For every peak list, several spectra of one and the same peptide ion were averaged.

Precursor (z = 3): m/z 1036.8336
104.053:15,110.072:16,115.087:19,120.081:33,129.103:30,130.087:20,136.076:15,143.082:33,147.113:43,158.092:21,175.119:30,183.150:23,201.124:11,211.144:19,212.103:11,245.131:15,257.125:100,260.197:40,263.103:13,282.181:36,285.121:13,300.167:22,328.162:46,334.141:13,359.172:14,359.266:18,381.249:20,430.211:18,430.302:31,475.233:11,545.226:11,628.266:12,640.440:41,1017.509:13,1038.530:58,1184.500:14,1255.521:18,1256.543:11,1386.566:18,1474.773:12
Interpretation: AANAFDVDGETAAM[Oxidation]LVSVAM[Oxidation]NDDQPIAVLK
Conf.: 0.55
Other contenders: AANAFDVDGETAAM[Oxidation]LVSVAM[Oxidation]NDDQPLAVLK - 0.30
Labelled peaks, taking the likeliest candidate: 257.125 is b3, 328.162 is b4, 147.113 is y1, 640.440 is y6, 260.197 is y2, 282.181 is int PIA, 120.081 is imm(F), 143.082 is b2, 430.302 is y4, 129.103 is y1-H2O, 183.150 is int PI-CO, 300.167 is a4, 381.249 is int PIAV, 130.087 is y1-NH3, 211.144 is int PI, 115.087 is a2, 359.266 is y3, 104.053 is imm(M), 334.141 is int AFD, 263.103 is int FD, 475.233 is b5

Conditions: The biological material was derived from Escherichia coli. The method of fragmentation was HCD.